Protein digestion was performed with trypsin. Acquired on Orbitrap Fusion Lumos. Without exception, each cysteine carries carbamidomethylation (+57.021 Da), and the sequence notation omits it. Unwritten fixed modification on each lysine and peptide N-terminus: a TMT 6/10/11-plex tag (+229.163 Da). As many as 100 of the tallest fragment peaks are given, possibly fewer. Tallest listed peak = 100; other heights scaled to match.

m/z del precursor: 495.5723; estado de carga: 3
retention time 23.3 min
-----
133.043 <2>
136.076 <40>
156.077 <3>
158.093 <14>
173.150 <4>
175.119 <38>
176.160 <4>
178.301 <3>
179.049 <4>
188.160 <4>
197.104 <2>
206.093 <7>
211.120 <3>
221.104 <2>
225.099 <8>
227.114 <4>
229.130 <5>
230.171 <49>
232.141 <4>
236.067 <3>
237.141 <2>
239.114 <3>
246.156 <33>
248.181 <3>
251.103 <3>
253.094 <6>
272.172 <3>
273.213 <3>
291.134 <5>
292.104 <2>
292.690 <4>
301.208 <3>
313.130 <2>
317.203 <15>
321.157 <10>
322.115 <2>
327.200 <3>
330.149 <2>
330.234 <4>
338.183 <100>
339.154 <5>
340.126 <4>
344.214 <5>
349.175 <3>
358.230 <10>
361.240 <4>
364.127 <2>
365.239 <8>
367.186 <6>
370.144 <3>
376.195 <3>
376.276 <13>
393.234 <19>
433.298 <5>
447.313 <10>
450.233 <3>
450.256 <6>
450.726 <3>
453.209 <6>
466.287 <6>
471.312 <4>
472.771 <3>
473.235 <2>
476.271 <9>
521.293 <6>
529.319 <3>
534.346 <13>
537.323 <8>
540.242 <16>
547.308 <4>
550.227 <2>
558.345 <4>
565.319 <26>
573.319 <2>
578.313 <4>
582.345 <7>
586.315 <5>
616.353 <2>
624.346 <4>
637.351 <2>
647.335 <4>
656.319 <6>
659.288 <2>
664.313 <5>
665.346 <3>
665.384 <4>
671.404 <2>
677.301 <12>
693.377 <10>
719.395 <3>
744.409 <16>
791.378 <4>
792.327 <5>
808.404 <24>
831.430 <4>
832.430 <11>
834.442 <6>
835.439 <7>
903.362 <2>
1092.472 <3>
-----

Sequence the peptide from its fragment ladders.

The uncharged mass of the precursor at m/z 495.5723 (3+) is 1483.695 Da.

y ions in order from the C-terminus, measured from water plus a proton (19.018):
y1 175.119: +156.101 = R
y2 338.183: +163.064 = Y
y3 453.209: +115.026 = D
y4 540.242: +87.033 = S
y5 677.301: +137.059 = H
y6 792.327: +115.026 = D
y ion 1092.472: +300.145 = a gap (residues unknown)
From the end of the y ladder to the whole peptide (MH+): 392.23 = Y with the terminal +229.16

Starting from a proton (1.007), the b series reads from the N-terminus:
b1 393.234: +392.227 = Y with the terminal +229.16
b3 565.319: +172.085 = possibly A + T (order not shown)
b4 693.377: +128.058 = Q
b5 808.404: +115.027 = D

These steps get as far as Y{172.085}QDHSDYR, leaving the gaps open.

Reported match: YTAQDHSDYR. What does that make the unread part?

The gap of 172.085 is TA, calculated 172.085.
Calculated mass 1483.689 Da; observed 1483.695 Da.

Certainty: 0.99
Peak annotations: 175.119 = y1, 338.183 = y2, 453.209 = y3, 540.242 = y4, 677.301 = y5, 339.154 = y5(2+), 792.327 = y6, 1092.472 = y9, 393.234 = b1, 565.319 = b3, 693.377 = b4, 808.404 = b5, 473.235 = b6(2+), 158.093 = y1-NH3, 321.157 = y2-NH3, 659.288 = y5-H2O, 330.149 = y5-H2O(2+), 903.362 = y7-NH3, 476.271 = b2-H2O, 547.308 = b3-H2O, 791.378 = b5-NH3, 365.239 = a1, 466.287 = a2, 537.323 = a3, 665.384 = a4, 197.104 = internal HS-CO, 225.099 = internal HS, 253.094 = internal DH, 322.115 = internal DHS-H2O, 340.126 = internal DHS, 136.076 = Imm-Y, 230.171 = cleaved tag